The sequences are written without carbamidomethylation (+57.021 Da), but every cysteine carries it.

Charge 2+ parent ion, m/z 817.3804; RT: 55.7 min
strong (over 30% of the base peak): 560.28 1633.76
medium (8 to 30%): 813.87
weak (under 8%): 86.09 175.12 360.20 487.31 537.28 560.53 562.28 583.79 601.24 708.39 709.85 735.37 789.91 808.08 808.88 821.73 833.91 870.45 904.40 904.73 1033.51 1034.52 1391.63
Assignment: IEDNEYYGINTFR
Est. probability: 90%
Runners-up: none in contention
Calculated mass: 1632.7420 Da
Precursor mass error: +2.6 ppm
Bonds covered: 5 of 12
Protein's organism: Cuniculiplasma divulgatum
Labelled peaks:
86.09,imm L/I
175.12,y(1)
537.28,y(4)
601.24,b(5)
808.88,p-NH3^2
870.45,y(7)
1033.51,y(8)
1034.52,y(8)+i
1391.63,y(11)
1633.76,p

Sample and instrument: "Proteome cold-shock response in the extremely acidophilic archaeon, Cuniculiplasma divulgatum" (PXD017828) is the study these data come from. Organism of origin: Cuniculiplasma divulgatum. Sample details: strain: S5 (JCM 30642T); material: cells; medium: modified DSMZ medium 88. Cleavage enzyme: trypsin.